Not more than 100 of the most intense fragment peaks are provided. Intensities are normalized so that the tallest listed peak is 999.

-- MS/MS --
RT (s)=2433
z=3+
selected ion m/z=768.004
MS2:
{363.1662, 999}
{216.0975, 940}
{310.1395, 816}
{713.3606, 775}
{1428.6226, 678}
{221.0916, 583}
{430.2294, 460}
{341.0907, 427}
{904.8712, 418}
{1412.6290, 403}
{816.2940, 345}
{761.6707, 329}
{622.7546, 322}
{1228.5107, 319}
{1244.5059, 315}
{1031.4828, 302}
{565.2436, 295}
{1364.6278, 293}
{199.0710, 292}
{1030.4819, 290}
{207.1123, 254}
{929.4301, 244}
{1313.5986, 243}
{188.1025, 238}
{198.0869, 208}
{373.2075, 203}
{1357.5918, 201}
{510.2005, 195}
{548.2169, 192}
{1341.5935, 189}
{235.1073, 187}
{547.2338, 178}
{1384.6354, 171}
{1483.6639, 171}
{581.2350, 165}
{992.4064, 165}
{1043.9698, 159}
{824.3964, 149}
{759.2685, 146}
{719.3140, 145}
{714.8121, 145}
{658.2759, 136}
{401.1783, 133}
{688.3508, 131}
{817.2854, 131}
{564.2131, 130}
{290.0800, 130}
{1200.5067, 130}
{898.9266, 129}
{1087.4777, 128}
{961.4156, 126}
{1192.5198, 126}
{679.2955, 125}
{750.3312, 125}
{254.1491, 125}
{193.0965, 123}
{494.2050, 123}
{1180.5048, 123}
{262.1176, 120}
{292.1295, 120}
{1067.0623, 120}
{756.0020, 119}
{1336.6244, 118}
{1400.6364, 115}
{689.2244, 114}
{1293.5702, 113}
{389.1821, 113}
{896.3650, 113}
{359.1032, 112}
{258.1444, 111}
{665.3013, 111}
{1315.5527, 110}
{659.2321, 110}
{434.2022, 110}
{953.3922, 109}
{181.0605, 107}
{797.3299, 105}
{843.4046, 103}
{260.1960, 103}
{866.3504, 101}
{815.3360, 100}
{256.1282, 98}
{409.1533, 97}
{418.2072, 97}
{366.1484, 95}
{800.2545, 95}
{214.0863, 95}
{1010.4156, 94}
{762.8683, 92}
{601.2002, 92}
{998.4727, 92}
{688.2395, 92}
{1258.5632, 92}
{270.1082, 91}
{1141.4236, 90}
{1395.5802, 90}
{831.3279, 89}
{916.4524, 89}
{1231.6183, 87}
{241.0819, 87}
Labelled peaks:
188.10,a2
198.09,b2-H2O
199.07,b2-NH3
216.10,b2
292.13,y3-H2O
310.14,y3
363.17,b3
401.18,internal-EDR
494.21,b4
547.23,b5-H2O
548.22,b5-NH3
565.24,b5
719.31,b7
866.35,b8
896.37,b16-NH3^2
904.87,b16^2
961.42,b17^2
1395.58,b12
1428.62,b13-CH4SO
Candidate: TNFMAPGM(+15.99)EEDRPMGQIAYGA (95%)
Mods: oxidation on M8
Formula: C97H148N26O33S3
Calculated monoisotopic mass: 2300.9864 Da
Matched intensity: 31%
Backbone bonds with an ion: 10 of 20
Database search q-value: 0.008
Precursor neutral mass: 2300.990 Da

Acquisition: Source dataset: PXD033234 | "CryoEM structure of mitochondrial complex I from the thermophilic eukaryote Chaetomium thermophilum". Organism of origin: Thermochaetoides thermophila. The protease here was trypsin. The instrument in this experiment was Orbitrap Fusion Lumos; ions were fragmented by HCD.